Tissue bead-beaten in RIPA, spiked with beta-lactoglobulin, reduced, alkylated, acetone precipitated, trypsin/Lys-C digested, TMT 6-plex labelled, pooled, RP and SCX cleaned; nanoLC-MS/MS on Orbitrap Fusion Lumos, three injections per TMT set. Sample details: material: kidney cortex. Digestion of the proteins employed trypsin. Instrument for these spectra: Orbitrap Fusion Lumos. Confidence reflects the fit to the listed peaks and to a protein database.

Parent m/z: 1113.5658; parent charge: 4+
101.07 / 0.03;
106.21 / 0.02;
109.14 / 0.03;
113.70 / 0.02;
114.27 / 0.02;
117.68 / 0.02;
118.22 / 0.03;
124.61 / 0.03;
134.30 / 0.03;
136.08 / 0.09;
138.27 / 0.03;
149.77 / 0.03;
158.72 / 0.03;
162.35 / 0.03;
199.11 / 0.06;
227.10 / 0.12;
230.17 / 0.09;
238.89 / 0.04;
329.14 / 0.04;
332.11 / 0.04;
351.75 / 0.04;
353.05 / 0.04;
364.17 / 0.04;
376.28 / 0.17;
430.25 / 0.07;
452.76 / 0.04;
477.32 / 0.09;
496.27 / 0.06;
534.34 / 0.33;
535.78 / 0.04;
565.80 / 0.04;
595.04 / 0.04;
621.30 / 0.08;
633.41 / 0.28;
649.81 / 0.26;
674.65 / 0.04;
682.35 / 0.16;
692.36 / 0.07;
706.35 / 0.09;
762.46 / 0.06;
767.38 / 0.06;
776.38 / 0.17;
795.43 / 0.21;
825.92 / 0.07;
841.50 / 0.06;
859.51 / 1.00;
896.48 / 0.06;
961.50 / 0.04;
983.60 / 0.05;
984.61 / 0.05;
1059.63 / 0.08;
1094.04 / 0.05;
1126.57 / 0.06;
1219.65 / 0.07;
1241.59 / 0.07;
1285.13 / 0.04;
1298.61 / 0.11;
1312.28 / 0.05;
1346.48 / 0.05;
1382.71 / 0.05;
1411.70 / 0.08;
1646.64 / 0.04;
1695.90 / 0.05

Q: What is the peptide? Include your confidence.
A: [+229.1629]-HEWITTEN[+0.9840]GIGTVGISNFAQEALGDVVYC[+57.0215]SLPEVGTK[+229.1629]
Confidence in the match: 98%

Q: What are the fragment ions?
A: [(101.07, "Q immonium"), (136.08, "Y immonium"), (199.11, "internal PE-CO"), (227.10, "internal PE"), (230.17, "whole tag"), (329.14, "internal AQE"), (376.28, "y1"), (430.25, "y6^2+"), (477.32, "y2"), (496.27, "b2"), (534.34, "y3"), (621.30, "b8^2+"), (633.41, "y4"), (649.81, "b9^2+"), (682.35, "b3"), (706.35, "b10^2+"), (762.46, "y5"), (776.38, "b12-H2O^2+"), (795.43, "b4"), (825.92, "b13-H2O^2+"), (841.50, "y6-H2O"), (859.51, "y6"), (896.48, "b5"), (1059.63, "y8"), (1094.04, "b18^2+"), (1126.57, "b7"), (1219.65, "y9"), (1241.59, "b8"), (1285.13, "b22-NH3^2+"), (1298.61, "b9"), (1382.71, "y10"), (1411.70, "b10"), (1695.90, "y13")]